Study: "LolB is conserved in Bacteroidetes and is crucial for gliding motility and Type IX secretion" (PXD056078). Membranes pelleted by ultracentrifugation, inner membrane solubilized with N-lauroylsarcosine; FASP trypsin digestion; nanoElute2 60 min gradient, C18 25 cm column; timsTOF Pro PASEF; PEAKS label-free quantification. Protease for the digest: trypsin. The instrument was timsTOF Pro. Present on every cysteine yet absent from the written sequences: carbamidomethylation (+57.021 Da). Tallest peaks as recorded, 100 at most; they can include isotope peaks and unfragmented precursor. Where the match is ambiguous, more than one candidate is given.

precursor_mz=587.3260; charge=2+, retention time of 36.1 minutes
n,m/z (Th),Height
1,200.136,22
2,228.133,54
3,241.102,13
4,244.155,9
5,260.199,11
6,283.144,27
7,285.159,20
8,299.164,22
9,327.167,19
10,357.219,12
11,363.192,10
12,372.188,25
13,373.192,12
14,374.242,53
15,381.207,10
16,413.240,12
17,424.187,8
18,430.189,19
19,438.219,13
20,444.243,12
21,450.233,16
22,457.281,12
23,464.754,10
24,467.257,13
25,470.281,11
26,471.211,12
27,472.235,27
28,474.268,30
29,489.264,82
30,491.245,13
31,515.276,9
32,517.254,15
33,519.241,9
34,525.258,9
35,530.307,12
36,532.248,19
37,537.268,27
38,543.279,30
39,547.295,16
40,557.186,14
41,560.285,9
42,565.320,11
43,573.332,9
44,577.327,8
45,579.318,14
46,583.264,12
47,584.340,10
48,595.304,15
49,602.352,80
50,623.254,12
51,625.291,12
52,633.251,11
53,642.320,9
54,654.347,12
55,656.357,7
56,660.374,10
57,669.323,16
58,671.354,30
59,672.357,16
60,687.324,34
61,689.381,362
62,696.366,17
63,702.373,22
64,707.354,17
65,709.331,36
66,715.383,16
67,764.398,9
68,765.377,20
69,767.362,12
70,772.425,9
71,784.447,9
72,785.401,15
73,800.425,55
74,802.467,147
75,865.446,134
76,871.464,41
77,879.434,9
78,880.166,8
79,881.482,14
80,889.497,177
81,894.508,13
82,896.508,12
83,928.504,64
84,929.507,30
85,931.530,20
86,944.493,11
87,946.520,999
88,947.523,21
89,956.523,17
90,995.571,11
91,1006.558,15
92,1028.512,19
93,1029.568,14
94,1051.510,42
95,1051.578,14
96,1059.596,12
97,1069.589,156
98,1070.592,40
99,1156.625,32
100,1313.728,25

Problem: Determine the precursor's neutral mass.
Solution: The m/z less the proton mass (1.00728), all multiplied by 2, is 1172.637 Da.

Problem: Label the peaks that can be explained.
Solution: {"200.136": "a2", "228.133": "b2", "260.199": "y2", "285.159": "b3", "357.219": "y3-NH3", "372.188": "b4", "373.192": "b4 M+1", "374.242": "y3", "464.754": "y9-H2O++", "467.257": "b5-H2O", "472.235": "y4-NH3", "489.264": "y4", "530.307": "y10++", "584.340": "y5-H2O", "602.352": "y5", "689.381": "y6", "772.425": "a8", "784.447": "y7-H2O", "800.425": "b8", "802.467": "y7", "889.497": "y8", "928.504": "y9-H2O", "929.507": "y9-H2O M+1", "946.520": "y9", "947.523": "y9 M+1", "1059.596": "y10"}

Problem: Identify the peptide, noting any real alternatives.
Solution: NIGSISIDNLK (prob. 99%)

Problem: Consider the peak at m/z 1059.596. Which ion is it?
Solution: You are looking at y10 at m/z 1059.596, which corresponds to the last 10 residues (IGSISIDNLK), charge 1+.

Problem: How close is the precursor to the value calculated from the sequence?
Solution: A theoretical m/z of 587.3273 puts the error at -2.3 ppm.